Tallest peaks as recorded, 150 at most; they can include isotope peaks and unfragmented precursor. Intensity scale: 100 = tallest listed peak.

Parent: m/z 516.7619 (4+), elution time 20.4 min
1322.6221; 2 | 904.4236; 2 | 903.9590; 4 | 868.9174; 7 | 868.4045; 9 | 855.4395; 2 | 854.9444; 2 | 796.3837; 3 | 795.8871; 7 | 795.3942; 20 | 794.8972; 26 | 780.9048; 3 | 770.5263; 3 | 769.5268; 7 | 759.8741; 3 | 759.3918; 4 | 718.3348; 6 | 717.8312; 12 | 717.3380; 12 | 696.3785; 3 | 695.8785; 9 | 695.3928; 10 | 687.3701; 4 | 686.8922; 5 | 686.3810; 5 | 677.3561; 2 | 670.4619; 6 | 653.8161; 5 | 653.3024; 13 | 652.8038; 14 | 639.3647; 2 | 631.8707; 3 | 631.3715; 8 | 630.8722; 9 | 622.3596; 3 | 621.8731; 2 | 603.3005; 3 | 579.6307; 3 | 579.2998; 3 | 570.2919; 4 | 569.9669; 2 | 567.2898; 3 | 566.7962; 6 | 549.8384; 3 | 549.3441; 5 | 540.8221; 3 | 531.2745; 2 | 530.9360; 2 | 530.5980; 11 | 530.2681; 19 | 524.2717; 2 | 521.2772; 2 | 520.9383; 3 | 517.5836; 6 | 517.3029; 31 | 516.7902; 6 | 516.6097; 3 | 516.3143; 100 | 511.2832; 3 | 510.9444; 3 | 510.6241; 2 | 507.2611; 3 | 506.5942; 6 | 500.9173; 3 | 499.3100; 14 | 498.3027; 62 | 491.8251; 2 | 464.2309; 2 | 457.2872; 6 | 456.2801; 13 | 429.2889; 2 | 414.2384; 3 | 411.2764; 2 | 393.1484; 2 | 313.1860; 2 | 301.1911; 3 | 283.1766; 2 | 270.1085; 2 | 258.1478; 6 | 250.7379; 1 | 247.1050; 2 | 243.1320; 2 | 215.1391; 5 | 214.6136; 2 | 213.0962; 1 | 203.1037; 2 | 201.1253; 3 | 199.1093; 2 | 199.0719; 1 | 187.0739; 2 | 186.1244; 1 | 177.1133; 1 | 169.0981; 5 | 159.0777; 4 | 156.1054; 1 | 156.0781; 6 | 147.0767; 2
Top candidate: TPSKPASADGHRGPSAAFAPAA
How sure: strong, 90%
Modified residues: none | Elemental formula: C89H138N28O29 | Calculated mass: 2063.0185 Da | Matched intensity: 24% | Cleavages seen: 7 of 21 | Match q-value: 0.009 | Protein: Proto-oncogene tyrosine-protein kinase Src (SRC, P12931) | Residues: 37-58 | Precursor neutral mass: 2063.018 Da | Order not fixed by the main ion series: T1-P2, S3-K4, P5-R12, G13-A16, P20-A22
Fragment ions:
199.1093 b2
258.1478 y3
313.1860 internal-PSK
414.2384 b4
506.5942 b16+++
530.2681 b17+++
530.5980 b17+++ M+1
530.9360 b17+++ M+2
531.2745 b17+++ M+3
579.2998 b18+++
579.6307 b18+++ M+1
603.3005 b12++
653.8161 y14-H2O++
687.3701 y8-H2O
759.3918 b16++
794.8972 b17++
795.3942 b17++ M+1
795.8871 b17++ M+2
796.3837 b17++ M+3
868.4045 b18++
868.9174 b18++ M+1
903.9590 b19++

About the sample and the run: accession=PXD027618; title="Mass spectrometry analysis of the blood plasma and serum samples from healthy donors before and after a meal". The material is from Homo sapiens. Experimental condition: material: blood serum; clinical group: healthy; extract: endogenous peptides (below 10 kDa ultrafiltrate, C18 desalted). No enzymatic digestion preceded the measurement of these peptides. Data acquired on Q Exactive HF.